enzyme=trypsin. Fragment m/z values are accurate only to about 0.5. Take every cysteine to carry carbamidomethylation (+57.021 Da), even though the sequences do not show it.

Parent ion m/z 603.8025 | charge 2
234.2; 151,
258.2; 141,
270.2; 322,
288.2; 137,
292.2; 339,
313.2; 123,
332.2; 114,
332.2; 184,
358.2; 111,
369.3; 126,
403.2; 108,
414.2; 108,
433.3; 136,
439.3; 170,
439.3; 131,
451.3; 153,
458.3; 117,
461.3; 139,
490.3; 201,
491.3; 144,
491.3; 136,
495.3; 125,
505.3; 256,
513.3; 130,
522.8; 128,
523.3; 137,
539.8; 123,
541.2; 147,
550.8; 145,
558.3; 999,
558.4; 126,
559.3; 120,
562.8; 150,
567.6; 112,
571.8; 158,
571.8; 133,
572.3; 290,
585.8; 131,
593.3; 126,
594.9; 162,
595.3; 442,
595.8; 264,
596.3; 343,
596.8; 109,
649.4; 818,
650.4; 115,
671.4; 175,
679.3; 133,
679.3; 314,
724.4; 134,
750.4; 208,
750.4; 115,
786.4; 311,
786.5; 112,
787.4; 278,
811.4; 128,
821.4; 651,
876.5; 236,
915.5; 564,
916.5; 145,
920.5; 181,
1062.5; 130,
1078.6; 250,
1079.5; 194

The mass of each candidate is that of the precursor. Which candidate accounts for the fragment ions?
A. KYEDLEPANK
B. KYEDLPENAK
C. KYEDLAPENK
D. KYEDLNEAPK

Pick B, KYEDLPENAK.

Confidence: 0.99
Peaks accounted for: 292.2 is b2 | 332.2 is y3 | 403.2 is b3-H2O | 458.3 is y8(2+) | 461.3 is y4 | 539.8 is y9(2+) | 558.3 is y5 | 594.9 is p-H2O(2+) | 649.4 is b5 | 650.4 is b5 iso1 | 671.4 is y6 | 786.4 is y7 | 915.5 is y8 | 916.5 is y8 iso1 | 1078.6 is y9 | 1079.5 is y9 iso1